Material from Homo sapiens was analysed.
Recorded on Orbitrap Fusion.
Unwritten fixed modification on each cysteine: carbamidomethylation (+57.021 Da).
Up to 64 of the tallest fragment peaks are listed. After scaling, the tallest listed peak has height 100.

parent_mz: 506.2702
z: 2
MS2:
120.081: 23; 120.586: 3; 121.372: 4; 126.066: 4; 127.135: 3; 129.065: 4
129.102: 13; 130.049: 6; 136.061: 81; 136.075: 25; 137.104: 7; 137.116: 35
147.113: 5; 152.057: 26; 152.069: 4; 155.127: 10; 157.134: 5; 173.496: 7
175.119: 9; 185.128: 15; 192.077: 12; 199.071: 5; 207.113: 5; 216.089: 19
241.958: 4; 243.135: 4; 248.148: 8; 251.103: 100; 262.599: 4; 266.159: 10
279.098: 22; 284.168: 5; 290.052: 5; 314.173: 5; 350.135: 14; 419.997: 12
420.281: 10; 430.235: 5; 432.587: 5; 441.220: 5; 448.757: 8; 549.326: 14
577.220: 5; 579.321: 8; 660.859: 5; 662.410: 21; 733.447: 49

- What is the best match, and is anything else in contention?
  1) DYALEK(+8)EK(+8) - confident, 99%

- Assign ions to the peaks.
  Imm-Y = 136.075, y1-H2O = 137.116, y1 = 155.127, internal-AL-CO = 157.134, internal-AL = 185.128, internal-LE = 243.135, a2 = 251.103, y2-H2O = 266.159, b2 = 279.098, y2 = 284.168, internal-ALE = 314.173, b3 = 350.135, y3 = 420.281, y7^2 = 448.757, y4 = 549.326, y5 = 662.410, y6 = 733.447

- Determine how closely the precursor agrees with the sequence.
  Calculated m/z 506.2700 implies an error of +0.3 ppm.